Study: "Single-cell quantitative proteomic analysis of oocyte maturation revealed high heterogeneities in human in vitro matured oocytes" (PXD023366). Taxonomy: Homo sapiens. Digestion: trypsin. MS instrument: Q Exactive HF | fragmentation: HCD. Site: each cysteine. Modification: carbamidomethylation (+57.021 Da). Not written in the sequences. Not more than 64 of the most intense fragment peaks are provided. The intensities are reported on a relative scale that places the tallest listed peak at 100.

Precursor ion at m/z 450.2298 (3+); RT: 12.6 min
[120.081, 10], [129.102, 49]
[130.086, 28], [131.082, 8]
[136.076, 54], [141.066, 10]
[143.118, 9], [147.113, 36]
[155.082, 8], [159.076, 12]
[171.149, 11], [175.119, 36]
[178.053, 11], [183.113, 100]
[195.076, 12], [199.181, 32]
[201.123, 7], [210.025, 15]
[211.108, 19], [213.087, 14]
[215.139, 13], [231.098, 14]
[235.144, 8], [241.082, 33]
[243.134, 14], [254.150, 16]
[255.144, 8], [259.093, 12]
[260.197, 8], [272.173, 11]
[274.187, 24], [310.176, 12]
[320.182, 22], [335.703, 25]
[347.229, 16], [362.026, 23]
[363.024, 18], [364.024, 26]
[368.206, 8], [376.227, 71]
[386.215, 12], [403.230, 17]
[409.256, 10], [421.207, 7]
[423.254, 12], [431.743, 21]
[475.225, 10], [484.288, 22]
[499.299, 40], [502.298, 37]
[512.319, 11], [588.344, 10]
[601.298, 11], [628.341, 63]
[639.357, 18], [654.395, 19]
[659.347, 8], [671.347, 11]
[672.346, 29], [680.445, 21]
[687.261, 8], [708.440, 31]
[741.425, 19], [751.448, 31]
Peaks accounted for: {"129.102": "y(1)-H2O", "130.086": "y(1)-NH3", "147.113": "y(1)", "201.123": "a(2)", "211.108": "b(2)-H2O", "260.197": "y(2)", "347.229": "y(3)", "376.227": "y(7)^2", "431.743": "y(8)^2", "484.288": "y(4)", "654.395": "y(6)", "751.448": "y(7)"}
Proposed sequence: EVEEE(-h2o)PGIHSLK
Assignment confidence: moderate
Alternative assignments: EVE(-h2o)EEPGIHSLK, very weak; EVEE(-h2o)EPGIHSLK, very weak; E(-h2o)VEEEPGIHSLK, very weak
Positional isomers that this scan does not fully resolve.